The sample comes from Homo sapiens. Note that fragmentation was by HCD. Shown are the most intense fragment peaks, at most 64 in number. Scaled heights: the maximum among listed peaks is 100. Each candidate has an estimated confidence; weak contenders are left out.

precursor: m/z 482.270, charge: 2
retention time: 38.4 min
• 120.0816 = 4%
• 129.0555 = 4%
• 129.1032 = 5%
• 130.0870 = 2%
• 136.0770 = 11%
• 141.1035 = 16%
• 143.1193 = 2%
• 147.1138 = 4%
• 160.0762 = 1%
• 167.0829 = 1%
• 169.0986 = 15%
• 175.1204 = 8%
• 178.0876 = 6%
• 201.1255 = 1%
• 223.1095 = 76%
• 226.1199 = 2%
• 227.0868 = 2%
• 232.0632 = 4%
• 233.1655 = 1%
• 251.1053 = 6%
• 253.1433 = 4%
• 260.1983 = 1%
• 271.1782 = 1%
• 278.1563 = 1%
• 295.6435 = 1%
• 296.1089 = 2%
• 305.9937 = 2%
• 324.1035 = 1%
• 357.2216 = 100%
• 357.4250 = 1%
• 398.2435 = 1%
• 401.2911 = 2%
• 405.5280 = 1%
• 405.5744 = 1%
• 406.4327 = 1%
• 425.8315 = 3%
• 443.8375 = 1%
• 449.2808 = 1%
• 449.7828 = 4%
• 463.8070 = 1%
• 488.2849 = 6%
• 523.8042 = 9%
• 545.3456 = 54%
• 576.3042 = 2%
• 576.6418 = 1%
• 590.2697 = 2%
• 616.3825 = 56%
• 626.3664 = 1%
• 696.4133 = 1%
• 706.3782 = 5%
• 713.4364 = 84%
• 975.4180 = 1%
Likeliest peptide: SYPAGSLLR, 0.99
PTMs: none
Molecular formula: C43H70N12O13
Monoisotopic mass: 962.5185 Da
Backbone bonds with an ion: 5 of 8
Species: Homo sapiens
Measured neutral mass: 962.525 Da
Order not shown by the fragments: S1-Y2, G5-S6
Assignments: y(7)^2 at 357.2216; y(7) at 713.4364; a(2) at 223.1095; y(6) at 616.3825; y(5) at 545.3456; internal-PA-CO at 141.1035; internal-PA at 169.0986; Imm-Y at 136.0770; y(1) at 175.1204; b(2) at 251.1053; internal-PAG at 226.1199; y(3) at 401.2911; y(7)-NH3 at 696.4133; internal-SL at 201.1255; y(2)-NH3 at 271.1782